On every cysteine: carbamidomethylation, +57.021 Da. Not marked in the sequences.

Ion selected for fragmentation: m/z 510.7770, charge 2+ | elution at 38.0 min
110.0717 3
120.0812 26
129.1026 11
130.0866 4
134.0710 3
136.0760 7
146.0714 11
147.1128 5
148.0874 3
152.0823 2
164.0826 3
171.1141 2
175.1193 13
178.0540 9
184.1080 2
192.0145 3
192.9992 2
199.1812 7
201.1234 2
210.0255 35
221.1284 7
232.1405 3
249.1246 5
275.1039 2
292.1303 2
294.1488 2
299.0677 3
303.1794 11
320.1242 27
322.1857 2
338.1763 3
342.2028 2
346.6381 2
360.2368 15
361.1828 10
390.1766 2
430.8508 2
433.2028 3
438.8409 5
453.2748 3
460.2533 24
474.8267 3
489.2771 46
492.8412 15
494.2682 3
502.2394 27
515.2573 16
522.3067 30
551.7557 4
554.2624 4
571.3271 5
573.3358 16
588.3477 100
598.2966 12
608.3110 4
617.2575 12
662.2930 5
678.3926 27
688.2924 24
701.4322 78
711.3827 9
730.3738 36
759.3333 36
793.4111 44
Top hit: DGFLVEGRK
ID confidence: confident, 98%
Modified residues: none
Chemical formula: C45H73N13O14
Calculated mass: 1019.5400 Da
Bond coverage: 5 of 8
Residues whose order the peaks leave open: D1-F3, G7-R8
Peak identities: 588.3477 y5, 701.4322 y6, 489.2771 y4, 320.1242 b3, 120.0812 imm(F), 360.2368 y3, 129.1026 y1-H2O, 147.1128 y1, 571.3271 y5-NH3, 130.0866 y1-NH3, 433.2028 b4, 292.1303 a3, 342.2028 int(LVE)

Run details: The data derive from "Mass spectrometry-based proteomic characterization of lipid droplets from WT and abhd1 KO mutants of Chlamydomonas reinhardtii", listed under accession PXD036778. The sample was sourced from Chlamydomonas reinhardtii. Recorded for this sample: material: isolated lipid droplets; treatment: nitrogen starvation; genotype: abhd1-2 knockout. Digestion: trypsin. Run on Q Exactive HF.